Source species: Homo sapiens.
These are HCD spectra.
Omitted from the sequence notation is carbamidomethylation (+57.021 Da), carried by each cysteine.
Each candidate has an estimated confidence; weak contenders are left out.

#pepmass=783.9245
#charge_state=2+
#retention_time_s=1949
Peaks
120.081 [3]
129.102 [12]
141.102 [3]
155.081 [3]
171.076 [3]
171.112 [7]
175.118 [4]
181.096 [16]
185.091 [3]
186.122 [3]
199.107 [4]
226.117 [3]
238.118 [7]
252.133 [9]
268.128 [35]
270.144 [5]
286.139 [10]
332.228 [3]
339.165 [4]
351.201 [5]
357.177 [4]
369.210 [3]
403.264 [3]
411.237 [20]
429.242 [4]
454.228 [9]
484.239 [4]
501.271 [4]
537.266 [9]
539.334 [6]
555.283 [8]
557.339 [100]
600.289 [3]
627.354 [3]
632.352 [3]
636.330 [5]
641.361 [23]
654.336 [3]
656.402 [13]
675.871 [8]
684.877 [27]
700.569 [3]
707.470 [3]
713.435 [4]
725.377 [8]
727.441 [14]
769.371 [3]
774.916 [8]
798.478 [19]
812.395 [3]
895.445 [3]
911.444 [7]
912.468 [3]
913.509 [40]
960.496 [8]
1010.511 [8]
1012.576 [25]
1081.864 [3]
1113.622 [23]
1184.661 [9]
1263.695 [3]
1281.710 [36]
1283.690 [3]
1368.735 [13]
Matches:
- PTSPATVDAAVPGAGKK, 99%
Molecular formula: C68H115N19O23
Explained intensity: 85%
Backbone bonds with an ion: 12 of 16
From protein: Phostensin (PPP1R18, Q6NYC8)
Residues: 488-504
Taxon: Homo sapiens
Observed mass: 1565.834 Da
Assignments:
557.339	y6+
913.509	y10+
1281.710	y14+
268.128	b3-H2O+
684.877	y15++
1012.576	y11+
641.361	y14++
1113.622	y12+
411.237	int PGAGK
798.478	y9+
181.096	b2-H2O+
727.441	y8+
656.402	y7+
1368.735	y15+
129.102	y1-H2O+
286.139	b3+
537.266	b6-H2O+
252.133	int PAT-H2O
1184.661	y13+
454.228	b5+
774.916	prec-H2O++
675.871	y15-H2O++
1010.511	b11+
171.112	a2+
911.444	b10+
636.330	b7-H2O+
270.144	int PAT
484.239	int PATVD
199.107	b2+
357.177	int TSPA
226.117	int PGA
632.352	y14-H2O++
186.122	int GK
769.371	b8+
332.228	y3+
185.091	int SP
403.264	y4+
1263.695	y14-H2O+
155.081	int PG
654.336	b7+
369.210	int PATV